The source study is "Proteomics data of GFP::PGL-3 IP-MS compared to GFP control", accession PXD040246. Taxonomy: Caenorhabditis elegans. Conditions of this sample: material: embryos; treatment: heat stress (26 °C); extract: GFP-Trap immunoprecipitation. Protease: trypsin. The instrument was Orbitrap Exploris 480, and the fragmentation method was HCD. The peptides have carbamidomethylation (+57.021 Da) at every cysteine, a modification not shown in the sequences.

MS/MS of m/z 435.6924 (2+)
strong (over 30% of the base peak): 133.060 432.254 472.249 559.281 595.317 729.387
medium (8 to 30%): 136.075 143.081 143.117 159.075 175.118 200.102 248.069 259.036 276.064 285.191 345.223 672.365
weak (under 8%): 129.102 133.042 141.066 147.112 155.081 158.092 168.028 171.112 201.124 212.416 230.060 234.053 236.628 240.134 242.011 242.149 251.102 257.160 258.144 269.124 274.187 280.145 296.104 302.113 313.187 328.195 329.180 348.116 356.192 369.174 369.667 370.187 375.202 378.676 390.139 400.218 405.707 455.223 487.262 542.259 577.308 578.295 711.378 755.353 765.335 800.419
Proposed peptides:
  DCYSAVR | very high
Modified residues: only the fixed ones
Chemical formula: C35H55N11O13S
Calculated mass: 869.3702 Da
Precursor error: +0.1 ppm
Share of listed intensity explained: 40%
Taxon: Caenorhabditis elegans
Fragment ions:
* 133.04 = C(cam) immonium
* 136.08 = Y immonium
* 158.09 = y1-NH3
* 175.12 = y1
* 240.13 = internal SAV-H2O
* 248.07 = a2
* 257.16 = y2-NH3
* 258.14 = internal SAV
* 274.19 = y2
* 276.06 = b2
* 328.20 = y3-NH3
* 345.22 = y3
* 369.17 = y6-H2O²⁺
* 369.67 = y6-NH3²⁺
* 432.25 = y4
* 577.31 = y5-H2O
* 578.30 = y5-NH3
* 595.32 = y5
* 755.35 = y6